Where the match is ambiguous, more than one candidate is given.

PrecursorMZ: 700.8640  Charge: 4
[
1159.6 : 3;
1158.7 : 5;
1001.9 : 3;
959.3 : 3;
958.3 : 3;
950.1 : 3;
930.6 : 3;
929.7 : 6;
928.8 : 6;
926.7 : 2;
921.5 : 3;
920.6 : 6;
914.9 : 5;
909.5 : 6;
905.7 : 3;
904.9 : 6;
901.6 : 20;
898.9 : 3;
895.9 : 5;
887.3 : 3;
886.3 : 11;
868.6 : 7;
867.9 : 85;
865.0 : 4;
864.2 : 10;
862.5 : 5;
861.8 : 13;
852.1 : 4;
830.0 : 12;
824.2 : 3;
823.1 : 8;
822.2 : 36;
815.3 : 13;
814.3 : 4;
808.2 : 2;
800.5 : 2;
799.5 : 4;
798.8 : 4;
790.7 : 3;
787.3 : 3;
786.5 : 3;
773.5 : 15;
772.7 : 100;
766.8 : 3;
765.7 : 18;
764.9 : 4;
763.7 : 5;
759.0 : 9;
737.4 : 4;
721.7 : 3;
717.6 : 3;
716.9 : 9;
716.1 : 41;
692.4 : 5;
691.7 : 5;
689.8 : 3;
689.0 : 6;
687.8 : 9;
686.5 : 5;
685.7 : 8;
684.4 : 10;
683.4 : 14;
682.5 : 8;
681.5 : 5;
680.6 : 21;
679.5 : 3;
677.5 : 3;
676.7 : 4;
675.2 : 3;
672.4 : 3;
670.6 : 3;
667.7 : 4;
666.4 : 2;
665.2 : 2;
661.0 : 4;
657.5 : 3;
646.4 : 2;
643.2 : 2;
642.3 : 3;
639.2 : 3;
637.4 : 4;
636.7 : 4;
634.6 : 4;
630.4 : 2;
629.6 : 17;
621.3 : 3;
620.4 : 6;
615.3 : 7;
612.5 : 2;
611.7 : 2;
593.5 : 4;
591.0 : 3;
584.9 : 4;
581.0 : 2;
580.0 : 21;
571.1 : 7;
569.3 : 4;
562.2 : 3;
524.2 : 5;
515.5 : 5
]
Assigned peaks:
580.0 b11++
629.6 b12++
680.6 y12++
716.1 y13++
772.7 y14++
822.2 y15++
830.0 y23+++
867.9 y24+++
886.3 y16++ or b8
1158.7 b11
1159.6 b11 isotope
Best hit: VTIEKLDSSGQVIASSYRDFTAVGEK
Match confidence: very high
Modifications: none | Formula: C122H198N32O43 | Intensity explained: 44% | Cleavages seen: 6 of 25 | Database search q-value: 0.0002 | Measured neutral mass: 2799.427 Da | Residues whose order the peaks leave open: V1-T2, E4-Q11, S15-K26

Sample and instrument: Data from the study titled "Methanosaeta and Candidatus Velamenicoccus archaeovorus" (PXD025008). Recorded for this sample: run type: fraction series; organism: Methanosaeta and Candidatus Velamenicoccus archaeovorus (enrichment culture); material: cells; medium: methanogenic medium with limonene as carbon source; extract: 10 000 S pellet (10kS cells); fraction: gel slice 01. Proteins were digested with trypsin. Acquisition: CID on LTQ Orbitrap Velos. Low-resolution MS/MS; allow 0.5 m/z on fragment masses.